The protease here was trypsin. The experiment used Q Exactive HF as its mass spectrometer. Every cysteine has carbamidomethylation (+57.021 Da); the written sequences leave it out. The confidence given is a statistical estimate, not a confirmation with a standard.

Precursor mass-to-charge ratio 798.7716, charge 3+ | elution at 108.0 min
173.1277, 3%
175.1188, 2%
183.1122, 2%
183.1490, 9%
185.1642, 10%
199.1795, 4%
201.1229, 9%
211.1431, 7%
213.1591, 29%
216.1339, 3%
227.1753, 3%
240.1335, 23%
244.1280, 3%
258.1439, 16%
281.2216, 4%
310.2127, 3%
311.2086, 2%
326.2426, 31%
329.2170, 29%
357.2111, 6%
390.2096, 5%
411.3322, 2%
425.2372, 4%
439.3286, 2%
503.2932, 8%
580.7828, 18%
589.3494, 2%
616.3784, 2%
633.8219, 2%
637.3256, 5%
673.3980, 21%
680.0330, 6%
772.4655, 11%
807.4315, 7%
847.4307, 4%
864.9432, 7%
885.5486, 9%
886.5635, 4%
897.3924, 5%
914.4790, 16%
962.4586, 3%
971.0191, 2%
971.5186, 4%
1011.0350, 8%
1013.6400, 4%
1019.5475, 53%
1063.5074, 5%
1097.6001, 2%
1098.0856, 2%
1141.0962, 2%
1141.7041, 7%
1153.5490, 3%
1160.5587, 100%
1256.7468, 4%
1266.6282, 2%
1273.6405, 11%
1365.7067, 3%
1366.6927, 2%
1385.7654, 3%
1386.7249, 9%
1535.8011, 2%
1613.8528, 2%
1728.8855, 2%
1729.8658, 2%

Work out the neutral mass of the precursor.
The calculation (m/z − 1.00728) × 3 returns 2393.293 Da.

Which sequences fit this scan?
ISGVPIVDNNEDQKLVGIITNR (99%)

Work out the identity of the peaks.
a_2 173.1277 | y_1 175.1188 | b_2-H2O 183.1122 | internal PI-CO 183.1490 | internal IV-CO 185.1642 | internal II-CO 199.1795 | b_2 201.1229 | internal PI 211.1431 | internal IV 213.1591 | internal II 227.1753 | b_3-H2O 240.1335 | internal SGV 244.1280 | b_3 258.1439 | internal VPI 310.2127 | a_4 329.2170 | b_4 357.2111 | y_3 390.2096 | internal PIVD 425.2372 | y_4 503.2932 | y_5 616.3784 | y_6 673.3980 | y_7 772.4655 | y_14 2+ 807.4315 | y_15 2+ 864.9432 | y_8 885.5486 | y_16 2+ 914.4790 | y_17 2+ 971.0191 | y_17 2+ 13C 971.5186 | y_18-NH3 2+ 1011.0350 | y_9 1013.6400 | y_18 2+ 1019.5475 | y_20 2+ 1097.6001 | y_21 2+ 1141.0962 | y_10 1141.7041 | y_12 1385.7654 | y_14 1613.8528 | y_15 1728.8855